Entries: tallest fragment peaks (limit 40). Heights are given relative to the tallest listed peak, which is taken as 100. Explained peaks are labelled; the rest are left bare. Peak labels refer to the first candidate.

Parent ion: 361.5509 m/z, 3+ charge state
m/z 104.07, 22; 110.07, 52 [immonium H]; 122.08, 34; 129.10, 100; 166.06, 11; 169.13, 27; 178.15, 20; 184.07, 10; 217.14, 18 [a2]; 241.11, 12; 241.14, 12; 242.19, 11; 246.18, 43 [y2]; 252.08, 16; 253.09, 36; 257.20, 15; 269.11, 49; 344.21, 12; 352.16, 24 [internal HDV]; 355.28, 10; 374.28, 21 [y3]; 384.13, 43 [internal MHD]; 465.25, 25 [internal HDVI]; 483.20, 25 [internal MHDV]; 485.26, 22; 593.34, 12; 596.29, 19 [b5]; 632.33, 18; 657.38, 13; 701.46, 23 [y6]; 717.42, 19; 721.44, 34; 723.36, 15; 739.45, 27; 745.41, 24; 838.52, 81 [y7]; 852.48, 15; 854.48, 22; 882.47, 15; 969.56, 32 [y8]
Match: IMHDVIKKV (prob. 0.99)
Molecular formula: C49H87N13O12S; Calculated mass: 1081.6318 Da; Mass error: -0.8 ppm; Matched intensity: 39%; Bonds covered: 6 of 8; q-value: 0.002; Species: Homo sapiens; Neutral mass: 1081.631 Da; Residues the ladder does not order: D4-V5, K8-V9

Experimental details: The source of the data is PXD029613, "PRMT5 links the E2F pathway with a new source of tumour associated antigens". Source species: Homo sapiens. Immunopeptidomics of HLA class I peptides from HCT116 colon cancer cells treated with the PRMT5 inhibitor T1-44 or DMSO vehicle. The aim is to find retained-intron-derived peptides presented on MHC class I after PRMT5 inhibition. The workflow contained no protease digestion step. Recorded on Orbitrap Fusion Lumos.